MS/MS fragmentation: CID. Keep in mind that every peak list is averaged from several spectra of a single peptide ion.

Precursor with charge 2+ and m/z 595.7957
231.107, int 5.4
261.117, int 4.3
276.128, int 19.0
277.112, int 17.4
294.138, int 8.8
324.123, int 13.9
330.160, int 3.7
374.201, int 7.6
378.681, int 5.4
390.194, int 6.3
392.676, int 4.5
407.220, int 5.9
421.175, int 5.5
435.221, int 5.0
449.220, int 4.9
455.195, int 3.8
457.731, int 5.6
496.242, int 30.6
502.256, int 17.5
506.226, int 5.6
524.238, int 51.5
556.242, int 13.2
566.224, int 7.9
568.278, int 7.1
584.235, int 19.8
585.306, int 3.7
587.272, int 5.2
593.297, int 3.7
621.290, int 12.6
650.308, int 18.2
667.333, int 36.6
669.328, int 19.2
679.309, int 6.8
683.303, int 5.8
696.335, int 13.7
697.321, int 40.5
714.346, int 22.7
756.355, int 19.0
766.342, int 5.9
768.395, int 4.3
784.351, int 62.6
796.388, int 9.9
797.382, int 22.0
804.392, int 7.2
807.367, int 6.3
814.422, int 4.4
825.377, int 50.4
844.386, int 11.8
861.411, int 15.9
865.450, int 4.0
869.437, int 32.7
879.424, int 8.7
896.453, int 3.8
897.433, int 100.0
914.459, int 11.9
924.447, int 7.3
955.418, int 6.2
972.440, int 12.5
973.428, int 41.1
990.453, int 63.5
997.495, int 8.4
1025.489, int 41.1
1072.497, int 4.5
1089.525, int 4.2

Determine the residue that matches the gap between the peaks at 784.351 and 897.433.
The step is 113.082; leucine or isoleucine (L/I) has residue mass 113.084 and matches it.

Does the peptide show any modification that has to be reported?
Negative.

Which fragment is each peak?
294.138,y2
407.220,y3
667.333,y5
804.392,y6
861.411,y7
990.453,y8
1089.525,y9
330.160,b3
524.238,b5
621.290,b6
784.351,b7
392.676,b7(2+)
897.433,b8
449.220,b8(2+)
1025.489,b9
276.128,y2-H2O
277.112,y2-NH3
390.194,y3-NH3
650.308,y5-NH3
844.386,y7-NH3
972.440,y8-H2O
973.428,y8-NH3
1072.497,y9-NH3
506.226,b5-H2O
766.342,b7-H2O
879.424,b8-H2O
496.242,a5
593.297,a6
756.355,a7
869.437,a8
997.495,a9
587.272,parent-NH3(2+)
261.117,internal PY
324.123,internal EGH
374.201,internal PYL
421.175,internal EGHP
455.195,internal GHPY
502.256,internal PYLQ

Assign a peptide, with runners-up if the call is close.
{"TVEGHPYLQF": "near certain, 99%"}

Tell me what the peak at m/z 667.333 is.
m/z 667.333, ion y5, the last 5 residues (PYLQF), charge 1+.